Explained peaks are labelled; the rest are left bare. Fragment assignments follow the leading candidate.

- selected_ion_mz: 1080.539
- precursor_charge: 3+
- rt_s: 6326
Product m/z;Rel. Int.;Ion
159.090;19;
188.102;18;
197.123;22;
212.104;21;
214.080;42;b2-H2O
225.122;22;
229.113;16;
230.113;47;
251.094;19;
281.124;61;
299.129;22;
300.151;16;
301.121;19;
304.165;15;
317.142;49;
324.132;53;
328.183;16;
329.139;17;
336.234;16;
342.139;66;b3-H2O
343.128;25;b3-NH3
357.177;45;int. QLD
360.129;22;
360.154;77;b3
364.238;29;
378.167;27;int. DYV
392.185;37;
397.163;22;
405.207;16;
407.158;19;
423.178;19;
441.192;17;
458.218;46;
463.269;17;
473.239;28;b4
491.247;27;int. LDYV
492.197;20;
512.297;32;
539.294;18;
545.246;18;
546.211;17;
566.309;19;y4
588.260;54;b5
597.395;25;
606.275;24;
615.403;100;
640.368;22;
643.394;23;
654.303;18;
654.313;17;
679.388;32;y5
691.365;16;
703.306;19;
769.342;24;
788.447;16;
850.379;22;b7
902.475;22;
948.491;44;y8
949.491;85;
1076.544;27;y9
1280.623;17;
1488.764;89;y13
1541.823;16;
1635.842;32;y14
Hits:
#1 (carb)-STQLDYVDLYIIHFPMALQPGDIFFPR (confidence 0.40)
#2 anything else (confidence 0.60)

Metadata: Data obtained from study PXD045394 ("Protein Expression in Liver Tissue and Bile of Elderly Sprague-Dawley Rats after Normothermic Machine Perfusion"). Biological source: Rattus norvegicus. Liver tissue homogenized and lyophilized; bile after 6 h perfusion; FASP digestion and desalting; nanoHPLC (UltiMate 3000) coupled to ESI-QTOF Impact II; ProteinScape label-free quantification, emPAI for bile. For digestion, trypsin was used. The experiment used impact II as its mass spectrometer.